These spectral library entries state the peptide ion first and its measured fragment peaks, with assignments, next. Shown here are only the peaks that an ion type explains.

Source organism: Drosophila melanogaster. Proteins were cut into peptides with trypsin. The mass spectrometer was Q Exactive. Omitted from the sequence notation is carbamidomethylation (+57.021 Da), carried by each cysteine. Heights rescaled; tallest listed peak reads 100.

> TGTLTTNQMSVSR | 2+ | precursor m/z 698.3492
159.076	8	b2
175.119	11	y1
216.099	9	int(TN)
232.129	4	a3
242.113	28	b3-H2O
260.123	35	b3
262.150	8	y2
355.195	7	b4-H2O
361.220	7	y3
448.250	24	y4
456.242	6	b5-H2O
579.289	11	y5
707.354	10	y6
821.387	37	y7
922.439	89	y8
1023.483	100	y9
P(correct): 99%

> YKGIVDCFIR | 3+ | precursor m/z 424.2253
112.087	2	Imm-R-NH3
120.081	64	Imm-F
133.043	23	Imm-C(cam)
136.075	30	Imm-Y
143.117	12	int(GI-CO)
158.092	9	y1-NH3
171.113	8	int(GI)
175.119	64	y1
233.165	12	int(FI-CO)
261.160	2	int(FI)
271.175	9	y2-NH3
276.064	4	int(DC)
280.110	6	int(CF-CO)
288.203	61	y2
292.165	11	b2
298.152	3	y4(2+)
299.207	8	int(KGI)
308.107	4	int(CF)
349.187	7	b3
398.278	3	int(KGIV)
434.276	14	a4
435.271	100	y3
462.270	22	b4
533.343	19	a5
561.338	3	b5
577.294	3	y4-H2O
595.301	47	y4
692.315	6	y5-H2O
710.329	38	y5
P(correct): 98%